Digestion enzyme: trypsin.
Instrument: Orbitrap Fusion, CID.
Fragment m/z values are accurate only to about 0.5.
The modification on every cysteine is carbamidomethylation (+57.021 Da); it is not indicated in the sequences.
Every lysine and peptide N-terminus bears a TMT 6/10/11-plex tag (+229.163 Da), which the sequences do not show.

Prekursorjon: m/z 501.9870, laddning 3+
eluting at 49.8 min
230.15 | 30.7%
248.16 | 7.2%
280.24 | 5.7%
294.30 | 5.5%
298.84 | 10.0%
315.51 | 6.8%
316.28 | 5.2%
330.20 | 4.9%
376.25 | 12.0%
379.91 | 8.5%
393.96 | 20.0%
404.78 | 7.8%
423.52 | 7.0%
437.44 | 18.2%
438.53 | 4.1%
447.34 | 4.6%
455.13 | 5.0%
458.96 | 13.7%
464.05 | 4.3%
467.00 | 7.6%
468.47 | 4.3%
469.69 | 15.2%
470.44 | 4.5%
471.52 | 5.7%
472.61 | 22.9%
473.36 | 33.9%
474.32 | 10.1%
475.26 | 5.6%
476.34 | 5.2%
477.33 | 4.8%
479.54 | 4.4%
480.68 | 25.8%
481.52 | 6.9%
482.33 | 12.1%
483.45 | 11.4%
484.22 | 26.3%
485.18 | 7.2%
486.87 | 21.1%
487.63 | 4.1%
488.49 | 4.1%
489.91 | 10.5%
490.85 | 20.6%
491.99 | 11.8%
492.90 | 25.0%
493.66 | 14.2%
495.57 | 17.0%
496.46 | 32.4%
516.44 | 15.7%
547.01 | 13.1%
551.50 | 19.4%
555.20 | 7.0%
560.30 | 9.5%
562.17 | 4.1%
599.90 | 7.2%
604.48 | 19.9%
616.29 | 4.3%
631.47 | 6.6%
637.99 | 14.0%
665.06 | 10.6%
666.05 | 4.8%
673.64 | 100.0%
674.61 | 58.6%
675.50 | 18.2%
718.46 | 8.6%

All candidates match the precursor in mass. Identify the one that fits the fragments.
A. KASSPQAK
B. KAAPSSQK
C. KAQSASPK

Choice C (KAQSASPK).

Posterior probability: 0.99
Peak assignments: 473.36 -> y2, 393.96 -> b3^2, 437.44 -> b4^2, 516.44 -> b6^2, 376.25 -> y1, 474.32 -> y2 iso1, 560.30 -> y3, 718.46 -> y5, 631.47 -> y4